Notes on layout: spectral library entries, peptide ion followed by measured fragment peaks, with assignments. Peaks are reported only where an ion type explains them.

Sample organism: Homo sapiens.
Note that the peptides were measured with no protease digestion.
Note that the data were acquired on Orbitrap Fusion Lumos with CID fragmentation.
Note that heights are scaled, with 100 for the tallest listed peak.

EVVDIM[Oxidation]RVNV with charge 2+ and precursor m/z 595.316
232.13, 40 <y2>;
481.26, 22 <y8++>;
487.30, 21 <y4>;
536.78, 58 <b9++>;
538.29, 24 <b5-H2O>;
634.34, 37 <y5>;
862.44, 62 <y7>;
940.49, 69 <b8-H2O>;
958.50, 100 <b8>;
961.51, 23 <y8>
Conf.: firm, 99%

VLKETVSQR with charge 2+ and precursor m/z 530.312
185.16, 3 <a2>;
242.19, 2 <LK internal>;
390.21, 16 <y3>;
415.23, 12 <y7-H2O++>;
415.72, 12 <y7-NH3++>;
424.23, 100 <y7++>;
452.29, 3 <b4-H2O>;
470.30, 15 <b4>;
471.77, 3 <y8-H2O++>;
480.78, 21 <y8++>;
489.28, 7 <y4>;
521.31, 3 <p-H2O++>;
521.81, 3 <p-H2O++ iso1>;
590.32, 42 <y5>;
670.41, 7 <b6>;
701.36, 9 <y6-H2O>;
719.37, 80 <y6>;
847.46, 29 <y7>
Conf.: firm, 99%

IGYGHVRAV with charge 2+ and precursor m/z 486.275
221.09, 37 <GY internal>;
291.18, 21 <y5++>;
319.69, 23 <y6++>;
345.22, 28 <y3>;
392.22, 22 <b7++>;
401.22, 77 <y7++>;
427.73, 27 <b8++>;
429.73, 100 <y8++>;
444.29, 29 <y4>;
528.25, 17 <b5>;
581.35, 36 <y5>;
627.32, 21 <b6>;
638.37, 43 <y6>;
801.44, 7 <y7>;
858.46, 15 <y8>
Conf.: firm, 99%

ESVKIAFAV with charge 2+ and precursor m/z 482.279
189.12, 30 <y2>;
219.11, 10 <AF internal>;
336.19, 48 <y3>;
407.23, 12 <y4>;
414.73, 28 <b8-H2O++>;
520.31, 12 <y5>;
539.32, 13 <b5-H2O>;
610.36, 58 <b6-H2O>;
648.41, 10 <y6>;
757.42, 77 <b7-H2O>;
828.46, 100 <b8-H2O>;
846.47, 16 <b8>
Conf.: firm, 99%